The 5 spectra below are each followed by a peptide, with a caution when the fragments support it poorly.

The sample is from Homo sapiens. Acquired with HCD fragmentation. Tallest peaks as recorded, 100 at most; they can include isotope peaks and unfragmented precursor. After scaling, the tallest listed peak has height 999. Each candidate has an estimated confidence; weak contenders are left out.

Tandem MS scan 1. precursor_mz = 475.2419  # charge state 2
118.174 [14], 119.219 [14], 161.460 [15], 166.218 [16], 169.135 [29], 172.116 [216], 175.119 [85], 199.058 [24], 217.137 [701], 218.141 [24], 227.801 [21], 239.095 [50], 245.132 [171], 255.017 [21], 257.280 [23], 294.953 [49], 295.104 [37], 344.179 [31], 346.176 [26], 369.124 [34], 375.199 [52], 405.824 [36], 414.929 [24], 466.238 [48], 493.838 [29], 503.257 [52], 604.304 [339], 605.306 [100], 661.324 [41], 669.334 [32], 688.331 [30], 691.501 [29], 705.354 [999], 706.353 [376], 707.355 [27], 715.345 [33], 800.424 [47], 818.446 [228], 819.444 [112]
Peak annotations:
175.119	y(1)
375.199	y(3)
503.257	y(4)
604.304	y(5)
705.354	y(6)
245.132	b(2)
346.176	b(3)
688.331	y(6)-NH3
344.179	y(6)-H2O 2+
800.424	y(7)-H2O
217.137	a(2)
466.238	precursor-H2O 2+
218.141	a(2) M+1
605.306	y(5) M+1
706.353	y(6) M+1
707.355	y(6) M+2
Proposed sequence: MLTTQAER (high)
Matched intensity: 73%
Bond coverage: 5 of 7
From protein: Myosin regulatory light chain 2, ventricular/cardiac muscle isoform (MYL2, P10916)
Species: Homo sapiens

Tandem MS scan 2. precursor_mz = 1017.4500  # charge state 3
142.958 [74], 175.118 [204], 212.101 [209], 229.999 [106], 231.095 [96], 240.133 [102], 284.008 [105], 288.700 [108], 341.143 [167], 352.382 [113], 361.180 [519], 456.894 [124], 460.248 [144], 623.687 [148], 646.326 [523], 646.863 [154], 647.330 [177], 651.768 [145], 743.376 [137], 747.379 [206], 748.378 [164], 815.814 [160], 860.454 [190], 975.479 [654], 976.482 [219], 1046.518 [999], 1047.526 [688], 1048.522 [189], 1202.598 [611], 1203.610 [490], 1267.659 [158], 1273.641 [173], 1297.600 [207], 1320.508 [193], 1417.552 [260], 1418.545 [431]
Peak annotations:
175.118	y(1)
361.180	y(3)
460.248	y(4)
646.326	y(5)
747.379	y(6)
860.454	y(7)
975.479	y(8)
1046.518	y(9)
1202.598	y(11)
1273.641	y(12)
231.095	TE internal
240.133	AAP internal
647.330	y(5) M+1
748.378	y(6) M+1
976.482	y(8) M+1
1047.526	y(9) M+1
1048.522	y(9) M+2
1203.610	y(11) M+1
Proposed sequence: PC(cam)AAPN(deam)EGFC(cam)SAGVQTEAGVADLTWVGER (medium); alternatively PC(cam)AAPNEGFC(cam)SAGVQ(deam)TEAGVADLTWVGER (very low); alternatively PC(cam)AAPNEGFC(cam)SAGVQTEAGVADLTWVGER isolated at M+1 (very low)
From protein: Methylosome protein WDR77 (WDR77, Q9BQA1)
Species: Homo sapiens

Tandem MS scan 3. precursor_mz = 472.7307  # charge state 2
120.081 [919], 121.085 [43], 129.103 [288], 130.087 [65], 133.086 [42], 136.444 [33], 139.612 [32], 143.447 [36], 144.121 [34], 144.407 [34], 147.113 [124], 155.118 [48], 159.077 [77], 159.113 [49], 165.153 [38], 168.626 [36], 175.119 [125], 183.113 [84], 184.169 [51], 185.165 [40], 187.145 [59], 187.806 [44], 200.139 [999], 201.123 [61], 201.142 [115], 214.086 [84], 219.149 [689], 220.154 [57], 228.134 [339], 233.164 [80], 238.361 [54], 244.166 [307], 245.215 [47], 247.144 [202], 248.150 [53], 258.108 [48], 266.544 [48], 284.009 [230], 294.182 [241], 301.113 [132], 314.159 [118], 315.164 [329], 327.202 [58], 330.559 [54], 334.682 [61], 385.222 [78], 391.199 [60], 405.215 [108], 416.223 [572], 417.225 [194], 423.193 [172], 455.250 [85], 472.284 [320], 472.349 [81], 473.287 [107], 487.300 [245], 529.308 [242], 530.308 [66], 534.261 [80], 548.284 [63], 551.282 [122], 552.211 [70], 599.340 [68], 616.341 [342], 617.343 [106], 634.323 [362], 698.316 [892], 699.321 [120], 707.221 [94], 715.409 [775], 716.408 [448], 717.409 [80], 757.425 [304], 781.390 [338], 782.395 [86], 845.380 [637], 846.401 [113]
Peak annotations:
147.113	y(1)
294.182	y(2)
551.282	y(4)
698.316	y(5)
845.380	y(6)
423.193	y(6) 2+
247.144	b(2)
129.103	y(1)-H2O
130.087	y(1)-NH3
405.215	y(3)-H2O
534.261	y(4)-NH3
634.323	y(5)-CH4SO
781.390	y(6)-CH4SO
391.199	y(6)-CH4SO 2+
219.149	a(2)
552.211	FM(ox)QE internal
120.081	Imm-F
121.085	Imm-F M+1
220.154	a(2) M+1
699.321	y(5) M+1
782.395	y(6)-CH4SO M+1
Proposed sequence: VFM(ox)QEFK (fairly high)
Matched intensity: 40%
Bond coverage: 5 of 6

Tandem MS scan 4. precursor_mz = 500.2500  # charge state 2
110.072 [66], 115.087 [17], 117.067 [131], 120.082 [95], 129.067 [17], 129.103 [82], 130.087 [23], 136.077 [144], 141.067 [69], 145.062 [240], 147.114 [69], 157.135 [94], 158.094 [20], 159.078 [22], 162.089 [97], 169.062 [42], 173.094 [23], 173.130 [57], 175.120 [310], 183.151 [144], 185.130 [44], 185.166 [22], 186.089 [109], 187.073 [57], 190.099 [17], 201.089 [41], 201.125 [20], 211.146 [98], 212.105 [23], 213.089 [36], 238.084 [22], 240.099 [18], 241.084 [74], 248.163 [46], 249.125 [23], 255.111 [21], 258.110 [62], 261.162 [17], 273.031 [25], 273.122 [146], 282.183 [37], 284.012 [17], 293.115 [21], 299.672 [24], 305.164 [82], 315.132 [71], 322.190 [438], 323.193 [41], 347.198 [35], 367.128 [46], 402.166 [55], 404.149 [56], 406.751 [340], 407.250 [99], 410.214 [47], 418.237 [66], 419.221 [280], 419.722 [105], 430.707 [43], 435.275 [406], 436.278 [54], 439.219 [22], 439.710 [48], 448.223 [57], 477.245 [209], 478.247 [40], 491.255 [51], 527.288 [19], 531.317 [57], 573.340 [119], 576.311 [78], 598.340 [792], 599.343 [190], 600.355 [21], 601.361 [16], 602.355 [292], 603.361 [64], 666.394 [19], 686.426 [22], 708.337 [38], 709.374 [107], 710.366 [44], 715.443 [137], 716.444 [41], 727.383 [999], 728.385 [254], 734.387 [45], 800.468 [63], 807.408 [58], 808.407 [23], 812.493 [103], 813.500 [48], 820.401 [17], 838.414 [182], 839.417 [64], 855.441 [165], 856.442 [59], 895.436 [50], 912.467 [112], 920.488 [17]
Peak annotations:
175.120	y(1)
322.190	y(2)
435.275	y(3)
598.340	y(4)
299.672	y(4) 2+
727.383	y(5)
855.441	y(6)
912.467	y(7)
145.062	b(2)
273.122	b(3)
402.166	b(4)
158.094	y(1)-NH3
305.164	y(2)-NH3
709.374	y(5)-H2O
838.414	y(6)-NH3
419.221	y(6)-H2O 2+
895.436	y(7)-NH3
448.223	y(7)-NH3 2+
255.111	b(3)-H2O
117.067	a(2)
186.089	GQ internal
240.099	QE-H2O internal
258.110	QE internal
261.162	LF internal
293.115	EY internal
315.132	GQE internal
120.082	Imm-F
136.077	Imm-Y
323.193	y(2) M+1
419.722	y(6)-H2O 2+ M+1
436.278	y(3) M+1
599.343	y(4) M+1
728.385	y(5) M+1
839.417	y(6)-NH3 M+1
856.442	y(6) M+1
Proposed sequence: SGQEYLFR (fairly high)
Matched intensity: 60%
Bond coverage: 7 of 7
From protein: 7-alpha-hydroxycholest-4-en-3-one 12-alpha-hydroxylase (CYP8B1, Q9UNU6)
Species: Homo sapiens

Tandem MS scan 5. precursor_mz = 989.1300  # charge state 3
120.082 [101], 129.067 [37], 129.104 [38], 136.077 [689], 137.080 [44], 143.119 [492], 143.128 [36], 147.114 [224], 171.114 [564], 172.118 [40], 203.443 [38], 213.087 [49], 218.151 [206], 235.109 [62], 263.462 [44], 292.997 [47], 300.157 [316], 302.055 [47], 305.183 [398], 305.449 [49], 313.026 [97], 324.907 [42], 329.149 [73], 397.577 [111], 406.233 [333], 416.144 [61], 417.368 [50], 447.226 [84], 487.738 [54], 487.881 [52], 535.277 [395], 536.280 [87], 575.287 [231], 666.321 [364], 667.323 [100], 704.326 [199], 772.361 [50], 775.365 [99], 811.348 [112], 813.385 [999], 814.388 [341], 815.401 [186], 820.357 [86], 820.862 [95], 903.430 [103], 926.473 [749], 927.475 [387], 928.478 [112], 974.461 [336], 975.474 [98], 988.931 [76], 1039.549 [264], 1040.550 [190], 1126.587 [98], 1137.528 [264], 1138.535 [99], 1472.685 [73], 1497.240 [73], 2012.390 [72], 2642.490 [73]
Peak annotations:
147.114	y(1)
218.151	y(2)
305.183	y(3)
406.233	y(4)
535.277	y(5)
666.321	y(6)
813.385	y(7)
926.473	y(8)
1039.549	y(9)
1126.587	y(10)
129.104	y(1)-H2O
143.119	AV-CO internal
171.114	AV internal
235.109	YA internal
329.149	QEA internal
120.082	Imm-F
136.077	Imm-Y
137.080	Imm-Y M+1
172.118	AV internal M+1
536.280	y(5) M+1
667.323	y(6) M+1
814.388	y(7) M+1
927.475	y(8) M+1
928.478	y(8) M+2
1040.550	y(9) M+1
Proposed sequence: KRAVDFQEAQSYADDN(deam)SLLFMETSAK (very low); alternatively KRAVDFQEAQ(deam)SYADDNSLLFMETSAK (very low); alternatively KRAVDFQ(deam)EAQSYADDNSLLFMETSAK (very low); alternatively KRAVDFQEAQSYADDNSLLFMETSAK isolated at M+1 (very low)
From protein: Ras-related protein Rab-5A (RAB5A, P20339)
Species: Homo sapiens